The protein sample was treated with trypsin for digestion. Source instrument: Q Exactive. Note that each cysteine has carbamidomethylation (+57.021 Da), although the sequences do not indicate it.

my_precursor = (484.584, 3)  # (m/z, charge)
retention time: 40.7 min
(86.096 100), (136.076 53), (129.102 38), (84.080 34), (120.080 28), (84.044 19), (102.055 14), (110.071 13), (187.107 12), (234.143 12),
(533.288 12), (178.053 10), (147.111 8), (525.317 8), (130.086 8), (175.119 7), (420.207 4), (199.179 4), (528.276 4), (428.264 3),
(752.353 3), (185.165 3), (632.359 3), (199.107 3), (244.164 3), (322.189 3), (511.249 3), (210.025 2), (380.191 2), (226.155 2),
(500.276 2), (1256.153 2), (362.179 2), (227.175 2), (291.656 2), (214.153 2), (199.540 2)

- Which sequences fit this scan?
  QISQAYEVLADSK
Probability: 0.99

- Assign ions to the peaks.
  84.04 imm(E-H2O), 84.08 imm(K-NH3), 86.10 imm(L/I), 102.06 imm(E), 129.10 y1-H2O, 130.09 y1-NH3, 136.08 imm(Y), 147.11 y1, 214.15 a2, 234.14 y2, 420.21 y4, 500.28 a5, 511.25 b5-NH3, 528.28 b5, 533.29 y5, 632.36 y6